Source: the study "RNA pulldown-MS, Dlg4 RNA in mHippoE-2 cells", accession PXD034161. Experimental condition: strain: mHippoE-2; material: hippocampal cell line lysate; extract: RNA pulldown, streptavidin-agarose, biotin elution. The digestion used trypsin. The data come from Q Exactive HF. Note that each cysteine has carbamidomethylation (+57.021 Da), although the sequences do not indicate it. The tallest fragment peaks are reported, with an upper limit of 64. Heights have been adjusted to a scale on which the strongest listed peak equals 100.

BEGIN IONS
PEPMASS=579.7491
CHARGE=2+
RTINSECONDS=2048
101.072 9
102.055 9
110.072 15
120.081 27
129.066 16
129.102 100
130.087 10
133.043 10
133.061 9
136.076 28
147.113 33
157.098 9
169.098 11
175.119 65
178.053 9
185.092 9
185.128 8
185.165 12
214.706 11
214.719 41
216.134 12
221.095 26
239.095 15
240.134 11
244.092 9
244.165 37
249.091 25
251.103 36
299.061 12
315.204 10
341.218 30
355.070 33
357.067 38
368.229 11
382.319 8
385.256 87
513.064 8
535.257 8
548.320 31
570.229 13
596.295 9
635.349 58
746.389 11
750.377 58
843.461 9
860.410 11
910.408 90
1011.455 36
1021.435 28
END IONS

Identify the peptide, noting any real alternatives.
1) M[+15.9949]TCDSYPIR (firm)

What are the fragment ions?
175.119: y1 +R | 385.256: y3 +PI | 548.320: y4 +Y | 635.349: y5 +S | 750.377: y6 +D | 910.408: y7 +C | 1011.455: y8 +T | 249.091: b2 +M[+15.9949]T | 368.229: y3-NH3 | 185.092: b2-CH4SO | 221.095: a2 | 251.103: int(SY) | 133.043: imm. C(cam) | 136.076: imm. Y